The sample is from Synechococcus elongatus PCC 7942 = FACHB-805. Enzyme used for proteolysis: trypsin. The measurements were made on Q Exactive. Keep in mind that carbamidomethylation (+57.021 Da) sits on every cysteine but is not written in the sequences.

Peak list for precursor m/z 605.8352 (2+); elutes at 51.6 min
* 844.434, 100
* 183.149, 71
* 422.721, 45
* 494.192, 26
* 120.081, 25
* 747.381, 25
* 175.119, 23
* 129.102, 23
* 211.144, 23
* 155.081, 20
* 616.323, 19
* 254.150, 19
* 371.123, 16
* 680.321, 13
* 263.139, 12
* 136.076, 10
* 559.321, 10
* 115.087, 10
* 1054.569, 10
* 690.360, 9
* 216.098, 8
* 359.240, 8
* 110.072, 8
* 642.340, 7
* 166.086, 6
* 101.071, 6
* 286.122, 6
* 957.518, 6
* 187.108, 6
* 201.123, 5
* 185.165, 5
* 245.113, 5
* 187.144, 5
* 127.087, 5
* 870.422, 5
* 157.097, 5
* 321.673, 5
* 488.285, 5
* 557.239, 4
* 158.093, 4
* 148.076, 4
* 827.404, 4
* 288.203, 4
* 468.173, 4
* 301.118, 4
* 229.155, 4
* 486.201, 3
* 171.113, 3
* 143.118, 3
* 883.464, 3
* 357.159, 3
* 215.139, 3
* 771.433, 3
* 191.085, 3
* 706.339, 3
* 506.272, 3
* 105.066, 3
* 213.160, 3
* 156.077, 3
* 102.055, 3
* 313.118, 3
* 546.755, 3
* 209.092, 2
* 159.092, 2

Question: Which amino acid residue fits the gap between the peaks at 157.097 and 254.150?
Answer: The spacing comes out at 97.053. That corresponds to proline (P), residue mass 97.053.

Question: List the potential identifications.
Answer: GVPLPGMAEAIR
How sure: 99%

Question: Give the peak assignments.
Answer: immonium E at 102.055, internal-PG-CO at 127.087, a2+ at 129.102, internal-PG at 155.081, b2+ at 157.097, y1-NH3+ at 158.093, y1+ at 175.119, internal-PL-CO at 183.149, internal-PL at 211.144, b3+ at 254.150, internal-PGM at 286.122, y2+ at 288.203, internal-PGMA at 357.159, y3+ at 359.240, y8++ at 422.721, internal-PGMAE at 486.201, y4+ at 488.285, internal-PGMAEA at 557.239, y5+ at 559.321, y6+ at 690.360, y7+ at 747.381, y8-NH3+ at 827.404, y8+ at 844.434, y9+ at 957.518, y10+ at 1054.569

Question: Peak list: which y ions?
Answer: y1, y2, y3, y4, y5, y6, y7, y8, y9 and y10.

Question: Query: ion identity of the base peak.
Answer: m/z 844.434: y8+, the last 8 residues (PGMAEAIR), charge 1+.